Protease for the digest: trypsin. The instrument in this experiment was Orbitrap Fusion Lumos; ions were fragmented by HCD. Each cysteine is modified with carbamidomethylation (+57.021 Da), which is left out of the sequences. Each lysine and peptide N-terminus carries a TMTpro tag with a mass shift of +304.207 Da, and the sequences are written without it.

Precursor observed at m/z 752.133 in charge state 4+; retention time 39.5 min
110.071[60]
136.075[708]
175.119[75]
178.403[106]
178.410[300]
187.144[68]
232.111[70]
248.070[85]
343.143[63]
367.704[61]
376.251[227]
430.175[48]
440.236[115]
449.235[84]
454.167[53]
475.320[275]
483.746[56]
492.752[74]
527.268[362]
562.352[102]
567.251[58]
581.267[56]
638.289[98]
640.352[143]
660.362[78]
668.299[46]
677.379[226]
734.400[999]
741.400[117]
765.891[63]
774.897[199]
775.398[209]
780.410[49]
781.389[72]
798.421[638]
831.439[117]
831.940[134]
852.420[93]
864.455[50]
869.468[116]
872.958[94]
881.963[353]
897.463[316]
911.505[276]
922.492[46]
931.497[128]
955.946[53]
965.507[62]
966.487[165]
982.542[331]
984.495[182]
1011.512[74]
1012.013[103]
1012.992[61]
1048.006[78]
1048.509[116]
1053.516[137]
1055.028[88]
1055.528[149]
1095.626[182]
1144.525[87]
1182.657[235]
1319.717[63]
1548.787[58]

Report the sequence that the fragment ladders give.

Precursor m/z 752.133 at 4+ works out to 3004.503 Da neutral mass.

Series: y; read from: C-terminus; start: water plus a proton (19.018):
y1 175.119: +156.101 = R
y 440.236: +265.117 = possibly H + Q (order not shown)
y 527.268: +87.032 = S
y 640.352: +113.084 = L/I
y 741.400: +101.048 = T
y 798.421: +57.021 = G
y 911.505: +113.084 = L/I
y 982.542: +71.037 = A
y 1095.626: +113.084 = L/I
y 1182.657: +87.031 = S
y 1319.717: +137.060 = H
y 1548.787: +229.070 = possibly D + N (order not shown)
From the final y ion to the whole peptide (MH+): 1456.72 = a stretch that the mass alone does not identify

With a proton (1.007) as the starting point, the b ladder from the N-terminus reads:
b1 376.251: +375.244 = A with the terminal +304.21
b2 475.320: +99.069 = V
b3 562.352: +87.032 = S
b4 677.379: +115.027 = D
b5 734.400: +57.021 = G
b6 897.463: +163.063 = Y
b7 984.495: +87.032 = S
b8 1144.525: +160.030 = C(+57.02)

Joining the ladders at b 1144.525 and y 1548.787: 313.21 = a stretch that the mass alone does not identify

Combined: AVSDGYSC(313.21 Da)(229.070 Da)HSLALGTLS(265.117 Da)R. These steps give only the mass of each gap. Leu and Ile weigh the same, so both are written L.

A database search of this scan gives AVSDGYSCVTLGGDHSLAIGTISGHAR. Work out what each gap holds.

VTL accounts for the 313.21 gap (calc. 313.200).
GGD accounts for the 229.070 gap (calc. 229.070).
GHA accounts for the 265.117 gap (calc. 265.117).
Its calculated mass is 3004.500 Da, and the precursor gives 3004.503.

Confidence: confident, 99%
Peak labels: 734.400 b5 | 136.075 Y immonium | 798.421 y8 | 527.268 y5 | 881.963 y18^2+ | 982.542 y10 | 897.463 b6 | 911.505 y9 | 475.320 b2 | 1182.657 y12 | 376.251 b1 | 677.379 b4 | 775.398 y16^2+ 13C | 774.897 y16^2+ | 984.495 b7 | 1095.626 y11 | 966.487 b7-18 | 1055.528 y21^2+ 13C | 640.352 y6 | 831.940 y17^2+ 13C | 931.497 y19^2+ | 741.400 y7 | 831.439 y17^2+ | 1048.509 b18^2+ 13C | 869.468 a6 | 440.236 y4 | 1012.013 y20^2+ 13C | 562.352 b3 | 872.958 y18-18^2+ | 1055.028 y21^2+ | 1144.525 b8 | 248.070 internal SC | 1048.006 b18^2+ | 660.362 y13^2+ | 175.119 y1 | 1011.512 y20^2+ | 781.389 y8-17 | 1319.717 y13 | 765.891 y16-18^2+ | 965.507 y10-17 | 110.071 H immonium | 1548.787 y16 | 955.946 b16^2+ | 780.410 y8-18 | 922.492 y19-18^2+